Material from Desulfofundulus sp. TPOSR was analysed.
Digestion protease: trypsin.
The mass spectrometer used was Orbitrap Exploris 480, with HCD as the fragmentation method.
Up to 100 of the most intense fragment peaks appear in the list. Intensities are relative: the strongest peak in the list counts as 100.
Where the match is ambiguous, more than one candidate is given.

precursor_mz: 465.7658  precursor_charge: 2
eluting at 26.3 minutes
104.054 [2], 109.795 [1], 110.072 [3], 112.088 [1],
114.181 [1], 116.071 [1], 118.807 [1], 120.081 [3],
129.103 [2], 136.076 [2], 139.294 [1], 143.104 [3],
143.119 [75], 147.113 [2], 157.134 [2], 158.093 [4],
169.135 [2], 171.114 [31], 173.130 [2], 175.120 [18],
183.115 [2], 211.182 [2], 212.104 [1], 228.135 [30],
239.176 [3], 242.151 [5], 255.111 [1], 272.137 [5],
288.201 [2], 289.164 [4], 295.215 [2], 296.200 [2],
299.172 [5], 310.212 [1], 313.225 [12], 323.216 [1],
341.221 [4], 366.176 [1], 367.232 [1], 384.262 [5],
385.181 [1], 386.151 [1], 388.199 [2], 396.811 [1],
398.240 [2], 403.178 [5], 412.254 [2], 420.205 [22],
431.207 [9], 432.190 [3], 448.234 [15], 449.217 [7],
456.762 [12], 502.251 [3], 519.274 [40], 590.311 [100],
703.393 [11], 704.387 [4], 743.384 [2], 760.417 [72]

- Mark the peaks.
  [(175.120, "y1 +R"), (289.164, "y2 +N"), (420.205, "y3 +M"), (519.274, "y4 +V"), (590.311, "y5 +A"), (703.393, "y6 +L"), (760.417, "y7 +G"), (171.114, "b2 +GL"), (228.135, "b3 +G"), (341.221, "b4 +L"), (412.254, "b5 +A"), (158.093, "y1-NH3"), (272.137, "y2-NH3"), (403.178, "y3-NH3"), (502.251, "y4-NH3"), (743.384, "y7-NH3"), (143.119, "a2"), (313.225, "a4"), (384.262, "a5"), (456.762, "p-H2O++"), (242.151, "int GLA"), (104.054, "immonium M"), (112.088, "immonium R-NH3")]

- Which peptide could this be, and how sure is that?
  GLGLAVMNR
Reliability: secure, 99%
Lower-ranked matches: n/a

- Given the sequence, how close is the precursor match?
  Theoretical m/z 465.7631; mass error +5.8 ppm.

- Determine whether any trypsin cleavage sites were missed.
  Missed cleavages: none.

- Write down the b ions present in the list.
  b2, b3, b4 and b5.